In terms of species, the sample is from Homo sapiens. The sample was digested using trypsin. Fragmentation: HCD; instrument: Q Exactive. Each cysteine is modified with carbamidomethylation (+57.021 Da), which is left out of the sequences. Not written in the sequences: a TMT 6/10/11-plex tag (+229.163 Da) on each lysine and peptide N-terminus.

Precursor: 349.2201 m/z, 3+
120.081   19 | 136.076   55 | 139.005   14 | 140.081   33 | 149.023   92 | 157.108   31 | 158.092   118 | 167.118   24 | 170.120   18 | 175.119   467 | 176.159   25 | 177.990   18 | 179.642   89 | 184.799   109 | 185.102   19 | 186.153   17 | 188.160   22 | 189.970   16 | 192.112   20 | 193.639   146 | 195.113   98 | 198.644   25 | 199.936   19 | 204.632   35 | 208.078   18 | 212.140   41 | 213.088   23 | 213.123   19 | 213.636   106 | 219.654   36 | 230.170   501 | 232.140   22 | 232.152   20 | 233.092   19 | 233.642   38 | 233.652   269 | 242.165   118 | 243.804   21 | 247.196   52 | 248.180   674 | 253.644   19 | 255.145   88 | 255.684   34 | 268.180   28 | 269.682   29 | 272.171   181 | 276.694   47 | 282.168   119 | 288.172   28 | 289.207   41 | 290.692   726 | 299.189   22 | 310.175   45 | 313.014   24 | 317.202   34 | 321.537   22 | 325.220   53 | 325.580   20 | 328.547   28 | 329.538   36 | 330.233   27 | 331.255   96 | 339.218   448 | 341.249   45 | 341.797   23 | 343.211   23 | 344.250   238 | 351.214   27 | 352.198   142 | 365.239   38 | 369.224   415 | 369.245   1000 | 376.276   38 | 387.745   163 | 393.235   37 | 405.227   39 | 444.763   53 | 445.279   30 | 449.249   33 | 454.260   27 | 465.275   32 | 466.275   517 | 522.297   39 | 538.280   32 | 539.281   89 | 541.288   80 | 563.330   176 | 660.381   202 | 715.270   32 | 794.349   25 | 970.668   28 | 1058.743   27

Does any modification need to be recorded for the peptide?
No modification to report.

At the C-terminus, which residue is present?
Arginine, written R.

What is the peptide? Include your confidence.
RPPPPPR (prob. 99%)

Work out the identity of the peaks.
| m/z | ion |
|---|---|
| 175.119 | y1 |
| 272.171 | y2 |
| 369.224 | y3 |
| 466.275 | y4 |
| 233.642 | y4++ |
| 563.330 | y5 |
| 282.168 | y5++ |
| 660.381 | y6 |
| 193.639 | b1++ |
| 242.165 | b2++ |
| 290.692 | b3++ |
| 339.218 | b4++ |
| 387.745 | b5++ |
| 157.108 | y1-H2O |
| 158.092 | y1-NH3 |
| 255.145 | y2-NH3 |
| 351.214 | y3-H2O |
| 352.198 | y3-NH3 |
| 449.249 | y4-NH3 |
| 233.652 | b2-NH3++ |
| 167.118 | internal PP-CO |
| 195.113 | internal PP |
| 230.170 | intact tag |